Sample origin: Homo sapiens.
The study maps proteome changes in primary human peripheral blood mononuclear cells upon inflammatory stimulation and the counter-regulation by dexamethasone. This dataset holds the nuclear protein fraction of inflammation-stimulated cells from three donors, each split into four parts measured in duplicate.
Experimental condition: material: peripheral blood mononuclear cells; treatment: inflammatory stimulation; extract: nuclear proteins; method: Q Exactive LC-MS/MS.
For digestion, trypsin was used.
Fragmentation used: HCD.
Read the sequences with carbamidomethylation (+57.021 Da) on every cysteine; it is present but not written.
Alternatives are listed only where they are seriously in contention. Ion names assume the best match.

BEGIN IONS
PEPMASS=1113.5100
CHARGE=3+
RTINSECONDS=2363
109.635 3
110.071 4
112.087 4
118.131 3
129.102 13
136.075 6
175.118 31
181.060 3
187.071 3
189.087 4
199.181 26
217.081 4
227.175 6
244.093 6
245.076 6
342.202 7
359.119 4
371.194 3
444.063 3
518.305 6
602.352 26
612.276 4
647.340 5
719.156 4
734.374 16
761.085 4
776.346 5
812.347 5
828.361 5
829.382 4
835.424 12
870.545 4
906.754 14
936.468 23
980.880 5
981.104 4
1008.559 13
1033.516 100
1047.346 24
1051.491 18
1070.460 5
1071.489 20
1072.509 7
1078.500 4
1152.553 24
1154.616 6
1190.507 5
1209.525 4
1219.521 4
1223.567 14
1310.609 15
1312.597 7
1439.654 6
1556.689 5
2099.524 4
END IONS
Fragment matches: 175.118 y1; 518.305 y4; 647.340 y5; 734.374 y6; 835.424 y7; 936.468 y8; 1051.491 y9; 1152.553 y10; 1223.567 y11; 1310.609 y12; 1439.654 y13; 1312.597 y24^2+; 227.175 b2; 342.202 b3; 828.361 b7; 776.346 y14-NH3^2+; 1190.507 y22-NH3^2+; 199.181 a2; 187.071 internal EG; 189.087 internal TS; 217.081 internal ES; 244.093 internal EN; 245.076 internal DE; 359.119 internal DEN; 371.194 internal LQE; 112.087 imm. R-NH3
Top hit: LLDENENLQEKEGGEAEESATDTTSETNKR selected as M+1
Conf.: probable
Formula: C133H217N39O61 | Calculated monoisotopic mass: 3336.5077 Da | Backbone bonds with an ion: 15 of 29 | Source protein: Phosphoprotein associated with glycosphingolipid-enriched microdomains 1 (PAG1, Q9NWQ8) | Species: Homo sapiens | Precursor neutral mass: 3337.508 Da (M+1 peak)